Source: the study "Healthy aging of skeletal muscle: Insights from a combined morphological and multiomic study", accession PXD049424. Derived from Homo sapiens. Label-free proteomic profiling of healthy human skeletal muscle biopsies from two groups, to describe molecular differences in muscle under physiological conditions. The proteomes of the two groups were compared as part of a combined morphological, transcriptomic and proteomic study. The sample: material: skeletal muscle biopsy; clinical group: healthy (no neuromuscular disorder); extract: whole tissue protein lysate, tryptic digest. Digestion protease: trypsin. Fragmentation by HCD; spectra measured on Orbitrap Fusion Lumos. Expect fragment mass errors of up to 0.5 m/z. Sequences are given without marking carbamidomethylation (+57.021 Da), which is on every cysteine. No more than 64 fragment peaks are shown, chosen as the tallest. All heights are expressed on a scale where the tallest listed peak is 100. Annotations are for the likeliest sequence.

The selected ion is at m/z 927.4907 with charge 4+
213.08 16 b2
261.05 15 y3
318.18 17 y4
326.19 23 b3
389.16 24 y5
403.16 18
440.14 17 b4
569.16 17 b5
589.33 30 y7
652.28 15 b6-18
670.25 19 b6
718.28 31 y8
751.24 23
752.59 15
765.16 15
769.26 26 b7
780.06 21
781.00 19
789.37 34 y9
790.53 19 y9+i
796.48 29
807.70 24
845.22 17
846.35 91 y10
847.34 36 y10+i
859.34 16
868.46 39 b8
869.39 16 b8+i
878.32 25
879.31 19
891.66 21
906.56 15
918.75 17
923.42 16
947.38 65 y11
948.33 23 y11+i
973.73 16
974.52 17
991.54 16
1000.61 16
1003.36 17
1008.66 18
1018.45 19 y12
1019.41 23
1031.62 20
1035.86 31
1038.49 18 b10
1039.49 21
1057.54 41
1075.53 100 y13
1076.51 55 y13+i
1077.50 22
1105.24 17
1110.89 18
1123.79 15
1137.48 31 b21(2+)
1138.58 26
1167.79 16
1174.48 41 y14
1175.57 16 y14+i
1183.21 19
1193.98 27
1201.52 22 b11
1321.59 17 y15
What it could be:
  DPLNETVVGLYQKSAMKTLALLFVGATGAEAEAGGGK (very strong)
Modified residues: none; Formula: C164H268N42O53S; Precursor error: +1.3 ppm; Explained intensity: 56%; Cleavages seen: 22 of 36; Species: Homo sapiens; Observed mass: 3705.934 Da